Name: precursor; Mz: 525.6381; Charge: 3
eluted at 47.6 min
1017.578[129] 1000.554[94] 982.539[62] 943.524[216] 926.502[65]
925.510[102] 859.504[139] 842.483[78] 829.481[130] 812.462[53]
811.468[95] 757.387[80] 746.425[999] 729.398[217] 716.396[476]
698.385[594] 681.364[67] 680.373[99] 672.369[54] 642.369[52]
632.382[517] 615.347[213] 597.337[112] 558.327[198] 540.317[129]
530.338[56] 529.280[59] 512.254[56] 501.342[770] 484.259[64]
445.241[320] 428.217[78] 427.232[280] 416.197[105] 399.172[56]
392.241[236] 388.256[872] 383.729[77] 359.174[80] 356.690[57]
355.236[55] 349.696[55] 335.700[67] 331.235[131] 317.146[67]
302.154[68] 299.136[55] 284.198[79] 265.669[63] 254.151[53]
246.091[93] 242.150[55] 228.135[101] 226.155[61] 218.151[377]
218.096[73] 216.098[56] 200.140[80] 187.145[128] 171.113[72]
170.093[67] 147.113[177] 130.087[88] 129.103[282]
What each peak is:
- y(1), 147.113
- y(2), 218.151
- y(3), 331.235
- y(4), 388.256
- y(5), 501.342
- y(6), 632.382
- y(7), 746.425
- y(8), 859.504
- y(10), 1017.578
- b(4), 445.241
- b(5), 558.327
- b(6), 615.347
- b(7), 716.396
- b(8), 829.481
- b(9), 943.524
- y(1)-H2O, 129.103
- y(1)-NH3, 130.087
- y(2)-H2O, 200.140
- y(7)-NH3, 729.398
- y(8)-NH3, 842.483
- y(10)-NH3, 1000.554
- b(4)-H2O, 427.232
- b(4)-NH3, 428.217
- b(5)-H2O, 540.317
- b(6)-H2O, 597.337
- b(7)-H2O, 698.385
- b(7)-H2O^2+, 349.696
- b(8)-H2O, 811.468
- b(9)-H2O, 925.510
- b(9)-NH3, 926.502
- internal IG, 171.113
- internal TN, 216.098
- internal NM-CO, 218.096
- internal LN, 228.135
- internal GLA, 242.150
- internal NM, 246.091
- internal LGL, 284.198
- internal TNT-H2O, 299.136
- internal MLG, 302.154
- internal TNT, 317.146
- internal LGLA, 355.236
- internal LNM, 359.174
- internal NMLG, 416.197
Sequence: KTNTIGTLNMLGLAK (99%)
Modified residues: none
Calculated monoisotopic mass: 1573.8862 Da
Mass error: +4.0 ppm
Explained intensity: 85%
Backbone bonds with an ion: 11 of 14
Protein's organism: Homo sapiens
Precursor neutral mass: 1573.892 Da
Stretches of unproven order: K1-T4

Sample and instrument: Material from Homo sapiens was analysed. The fragmentation method was HCD.